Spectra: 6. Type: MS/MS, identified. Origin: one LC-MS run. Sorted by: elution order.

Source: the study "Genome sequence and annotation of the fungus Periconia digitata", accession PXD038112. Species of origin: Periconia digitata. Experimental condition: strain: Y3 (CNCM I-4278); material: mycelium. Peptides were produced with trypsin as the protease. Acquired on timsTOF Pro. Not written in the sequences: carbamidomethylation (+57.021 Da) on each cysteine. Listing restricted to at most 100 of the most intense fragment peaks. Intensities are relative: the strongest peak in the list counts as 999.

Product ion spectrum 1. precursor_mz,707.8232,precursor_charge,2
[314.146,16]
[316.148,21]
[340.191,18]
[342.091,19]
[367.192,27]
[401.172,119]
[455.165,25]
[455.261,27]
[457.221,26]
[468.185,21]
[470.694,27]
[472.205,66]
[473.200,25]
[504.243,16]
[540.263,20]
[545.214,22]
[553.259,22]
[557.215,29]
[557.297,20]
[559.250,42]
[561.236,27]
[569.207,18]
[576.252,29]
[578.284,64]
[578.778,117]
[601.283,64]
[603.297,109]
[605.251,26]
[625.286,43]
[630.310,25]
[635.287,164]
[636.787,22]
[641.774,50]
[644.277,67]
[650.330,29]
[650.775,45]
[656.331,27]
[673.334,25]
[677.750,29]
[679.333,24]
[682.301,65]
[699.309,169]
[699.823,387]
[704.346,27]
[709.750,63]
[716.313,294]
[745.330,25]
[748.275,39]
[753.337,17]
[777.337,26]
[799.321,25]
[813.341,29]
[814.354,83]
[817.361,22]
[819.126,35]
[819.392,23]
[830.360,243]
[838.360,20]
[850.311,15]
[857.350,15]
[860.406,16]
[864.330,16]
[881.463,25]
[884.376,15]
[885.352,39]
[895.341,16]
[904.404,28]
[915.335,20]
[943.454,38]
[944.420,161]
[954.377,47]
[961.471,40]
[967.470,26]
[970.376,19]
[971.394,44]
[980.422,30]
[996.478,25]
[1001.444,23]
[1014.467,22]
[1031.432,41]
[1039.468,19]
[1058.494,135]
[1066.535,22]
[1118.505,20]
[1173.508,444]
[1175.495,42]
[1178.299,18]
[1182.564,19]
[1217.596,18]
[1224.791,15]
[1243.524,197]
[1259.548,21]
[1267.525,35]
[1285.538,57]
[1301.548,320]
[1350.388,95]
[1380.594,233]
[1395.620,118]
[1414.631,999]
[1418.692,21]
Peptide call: LQDDLNDSISSAH
Match probability: 99%
Runners-up: none
Formula: C57H91N17O25
Specificity: one end was not made by the enzyme
Peak annotations: y3 314.146, y4 401.172, y6 601.283, y7 716.313, y8 830.360, y9 943.454, y10 1058.494, y11 1173.508, y12 1301.548, b4 472.205, b7 814.354, b9 1014.467, y8-NH3 813.341, b6-NH3 682.301, b8-NH3 884.376, b9-H2O 996.478, precursor-NH3²⁺ 699.309, precursor 1414.631, DSI internal 316.148

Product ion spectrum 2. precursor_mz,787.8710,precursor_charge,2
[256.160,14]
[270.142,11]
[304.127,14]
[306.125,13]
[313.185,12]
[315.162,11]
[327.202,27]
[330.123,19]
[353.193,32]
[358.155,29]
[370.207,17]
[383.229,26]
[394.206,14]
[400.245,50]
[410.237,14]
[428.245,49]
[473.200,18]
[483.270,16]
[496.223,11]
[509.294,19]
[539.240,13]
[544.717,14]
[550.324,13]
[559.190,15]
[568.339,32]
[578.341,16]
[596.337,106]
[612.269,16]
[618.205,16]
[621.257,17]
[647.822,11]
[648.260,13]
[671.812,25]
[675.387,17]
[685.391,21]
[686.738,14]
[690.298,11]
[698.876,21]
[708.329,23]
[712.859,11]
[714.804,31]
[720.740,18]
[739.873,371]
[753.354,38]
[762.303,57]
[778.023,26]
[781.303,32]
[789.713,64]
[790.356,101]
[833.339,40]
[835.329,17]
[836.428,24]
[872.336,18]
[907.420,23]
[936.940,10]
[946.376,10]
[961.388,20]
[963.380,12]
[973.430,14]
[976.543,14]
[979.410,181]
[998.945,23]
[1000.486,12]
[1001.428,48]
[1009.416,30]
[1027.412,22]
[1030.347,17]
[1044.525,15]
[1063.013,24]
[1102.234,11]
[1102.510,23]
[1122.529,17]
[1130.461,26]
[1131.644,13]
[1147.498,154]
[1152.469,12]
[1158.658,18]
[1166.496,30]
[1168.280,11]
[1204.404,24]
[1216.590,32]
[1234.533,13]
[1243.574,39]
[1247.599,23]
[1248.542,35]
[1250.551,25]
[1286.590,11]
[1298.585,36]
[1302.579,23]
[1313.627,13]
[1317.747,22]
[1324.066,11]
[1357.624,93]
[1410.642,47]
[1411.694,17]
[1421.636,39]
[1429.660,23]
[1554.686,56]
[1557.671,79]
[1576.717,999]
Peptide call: ALAATPAPTGDGGYNAQ
Match probability: 85%
Runners-up: none
Formula: C67H103N19O25
Specificity: one end was not made by the enzyme
Peak annotations: y8 781.303, y10 979.410, y12 1147.498, y13 1248.542, b3 256.160, b4 327.202, b5 428.245, b7 596.337, b14 1243.574, b15 1357.624, y10-H2O 961.388, y12-NH3 1130.461, y14-NH3 1302.579, b5-H2O 410.237, b7-H2O 578.341, b8-H2O 675.387, b16-H2O 1410.642, a7 568.339, ATP internal 270.142, PAPTGD internal 539.240

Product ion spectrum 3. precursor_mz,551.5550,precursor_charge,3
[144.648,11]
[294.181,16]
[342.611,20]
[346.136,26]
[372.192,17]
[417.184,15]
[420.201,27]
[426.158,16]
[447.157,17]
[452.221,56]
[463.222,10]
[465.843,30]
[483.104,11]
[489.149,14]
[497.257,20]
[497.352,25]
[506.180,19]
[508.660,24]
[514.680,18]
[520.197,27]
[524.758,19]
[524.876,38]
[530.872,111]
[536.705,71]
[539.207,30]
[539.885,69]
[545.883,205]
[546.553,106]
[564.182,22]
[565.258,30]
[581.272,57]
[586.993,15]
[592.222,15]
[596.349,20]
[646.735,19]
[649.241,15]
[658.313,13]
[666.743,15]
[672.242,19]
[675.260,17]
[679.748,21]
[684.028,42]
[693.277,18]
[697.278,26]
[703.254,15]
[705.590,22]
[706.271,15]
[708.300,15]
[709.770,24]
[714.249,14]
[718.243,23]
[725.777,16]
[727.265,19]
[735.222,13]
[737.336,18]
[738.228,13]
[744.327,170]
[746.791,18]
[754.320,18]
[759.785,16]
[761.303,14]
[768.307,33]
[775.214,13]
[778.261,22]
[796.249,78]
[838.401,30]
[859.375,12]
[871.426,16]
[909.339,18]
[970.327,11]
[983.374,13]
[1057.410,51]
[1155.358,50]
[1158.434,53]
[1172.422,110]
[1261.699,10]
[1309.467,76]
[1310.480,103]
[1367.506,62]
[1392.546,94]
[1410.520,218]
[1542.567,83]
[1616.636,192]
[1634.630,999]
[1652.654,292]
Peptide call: EITHDFLYENYR with an iron(III) ion in place of three protons (+52.911 Da); the site is not settled
Match probability: 90%
Runners-up: none
Peak annotations: y3 452.221, y4 581.272, y5 744.327, y8 1172.422, y9 1309.467, y10 1410.520, b6 796.249, b7 909.339, b8²⁺ 536.705, y6-H2O²⁺ 420.201, y9-NH3²⁺ 646.735, b4-H2O 463.222, b9-H2O²⁺ 592.222, b10-H2O²⁺ 649.241, precursor-NH3³⁺ 545.883, precursor 1652.654, y9 13C 1310.480

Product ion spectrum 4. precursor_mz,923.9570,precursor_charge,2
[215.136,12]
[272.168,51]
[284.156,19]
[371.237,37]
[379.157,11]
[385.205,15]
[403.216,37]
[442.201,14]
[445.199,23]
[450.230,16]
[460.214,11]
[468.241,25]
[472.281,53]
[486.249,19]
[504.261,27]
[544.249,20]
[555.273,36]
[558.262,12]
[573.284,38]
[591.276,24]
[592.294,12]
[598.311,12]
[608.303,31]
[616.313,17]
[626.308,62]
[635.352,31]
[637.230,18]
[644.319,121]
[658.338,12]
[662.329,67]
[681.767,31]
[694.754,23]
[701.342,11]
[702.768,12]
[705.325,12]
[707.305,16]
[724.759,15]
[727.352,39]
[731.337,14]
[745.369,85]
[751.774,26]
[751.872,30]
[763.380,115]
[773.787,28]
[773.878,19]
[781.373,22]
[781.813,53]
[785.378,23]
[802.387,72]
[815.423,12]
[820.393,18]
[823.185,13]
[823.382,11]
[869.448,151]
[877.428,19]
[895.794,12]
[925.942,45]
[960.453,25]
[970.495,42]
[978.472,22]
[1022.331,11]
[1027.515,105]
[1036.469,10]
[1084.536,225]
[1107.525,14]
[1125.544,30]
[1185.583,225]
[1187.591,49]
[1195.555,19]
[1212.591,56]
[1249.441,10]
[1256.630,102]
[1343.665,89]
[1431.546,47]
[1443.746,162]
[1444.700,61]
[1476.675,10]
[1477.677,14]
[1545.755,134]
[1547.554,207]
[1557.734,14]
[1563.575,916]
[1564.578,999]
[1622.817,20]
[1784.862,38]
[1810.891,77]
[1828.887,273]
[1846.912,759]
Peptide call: STITTSATGGTFSYTVPR
Match probability: 99%
Runners-up: none
Formula: C80H127N21O29
Specificity: one end was not made by the enzyme
Peak annotations: y2 272.168, y3 371.237, y4 472.281, y5 635.352, y7 869.448, y8 970.495, y9 1027.515, y10 1084.536, y11 1185.583, y12 1256.630, y13 1343.665, y14 1444.700, y15 1545.755, b4 403.216, b5 504.261, b7 662.329, b8 763.380, b9 820.393, b10 877.428, b11 978.472, b12 1125.544, b13 1212.591, b15 1476.675, b3-H2O 284.156, b4-H2O 385.205, b5-H2O 486.249, b6-H2O 573.284, b7-H2O 644.319, b8-H2O 745.369, b9-H2O 802.387, b11-H2O 960.453, b12-H2O 1107.525, b16-H2O 1557.734, precursor 1846.912, b15 13C 1477.677

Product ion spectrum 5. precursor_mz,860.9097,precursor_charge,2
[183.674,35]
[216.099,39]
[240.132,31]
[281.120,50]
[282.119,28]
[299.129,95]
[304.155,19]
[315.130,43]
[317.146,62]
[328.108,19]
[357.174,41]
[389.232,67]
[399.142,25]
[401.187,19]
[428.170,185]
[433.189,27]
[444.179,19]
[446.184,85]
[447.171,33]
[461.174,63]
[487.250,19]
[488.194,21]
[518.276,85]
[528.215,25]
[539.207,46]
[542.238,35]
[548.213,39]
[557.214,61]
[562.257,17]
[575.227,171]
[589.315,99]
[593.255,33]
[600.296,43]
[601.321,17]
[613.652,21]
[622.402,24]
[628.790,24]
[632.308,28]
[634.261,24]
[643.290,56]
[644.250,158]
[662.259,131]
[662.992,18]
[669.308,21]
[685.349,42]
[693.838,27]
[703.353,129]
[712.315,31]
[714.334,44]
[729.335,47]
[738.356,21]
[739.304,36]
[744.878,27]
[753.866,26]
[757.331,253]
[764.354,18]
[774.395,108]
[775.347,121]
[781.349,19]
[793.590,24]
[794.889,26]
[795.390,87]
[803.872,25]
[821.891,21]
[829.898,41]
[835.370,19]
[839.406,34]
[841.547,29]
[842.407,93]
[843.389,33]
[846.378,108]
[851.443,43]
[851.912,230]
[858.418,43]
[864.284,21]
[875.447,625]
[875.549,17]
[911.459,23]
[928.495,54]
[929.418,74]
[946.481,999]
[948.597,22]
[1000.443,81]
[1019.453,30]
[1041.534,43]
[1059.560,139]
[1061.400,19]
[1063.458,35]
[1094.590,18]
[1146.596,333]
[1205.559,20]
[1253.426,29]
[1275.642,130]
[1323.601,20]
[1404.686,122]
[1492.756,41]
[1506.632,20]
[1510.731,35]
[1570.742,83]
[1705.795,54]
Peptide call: (carb)-ATTEESLATANAELEK
Match probability: 85%
Runners-up: none
Formula: C70H117N19O31
Peak annotations: y3 389.232, y4 518.276, y5 589.315, y6 703.353, y7 774.395, y8 875.447, y9 946.481, y10 1059.560, y11 1146.596, y12 1275.642, y13 1404.686, b2 216.099, b3 317.146, b4 446.184, b5 575.227, b6 662.259, b7 775.347, b8 846.378, y6-H2O 685.349, y8-NH3 858.418, y10-H2O 1041.534, y13-H2O²⁺ 693.838, y15-H2O²⁺ 794.889, y15-NH3²⁺ 795.390, b3-H2O 299.129, b4-H2O 428.170, b5-H2O 557.214, b6-H2O 644.250, b7-H2O 757.331, b9-H2O 929.418, b10-H2O 1000.443, a6 634.261, precursor-H2O²⁺ 851.912, NAE internal 315.130, TEES internal 447.171

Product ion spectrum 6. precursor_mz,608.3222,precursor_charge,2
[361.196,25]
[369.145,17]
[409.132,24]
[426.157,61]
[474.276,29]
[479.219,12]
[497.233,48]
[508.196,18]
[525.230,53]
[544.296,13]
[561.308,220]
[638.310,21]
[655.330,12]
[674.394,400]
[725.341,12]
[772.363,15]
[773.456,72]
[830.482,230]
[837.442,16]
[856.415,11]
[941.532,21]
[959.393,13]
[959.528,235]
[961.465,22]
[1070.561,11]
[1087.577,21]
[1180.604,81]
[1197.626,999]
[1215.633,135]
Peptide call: QQEGVLSLWR
Match probability: 99%
Runners-up: none
Formula: C54H86N16O16
Specificity: one end was not made by the enzyme
Peak annotations: y2 361.196, y3 474.276, y4 561.308, y5 674.394, y6 773.456, y7 830.482, y8 959.528, y9 1087.577, y9²⁺ 544.296, b6 655.330, y8-H2O 941.532, y9-NH3 1070.561, b3-NH3 369.145, b4-NH3 426.157, b5-NH3 525.230, b6-NH3 638.310, b7-NH3 725.341, b8-H2O 837.442, precursor 1215.633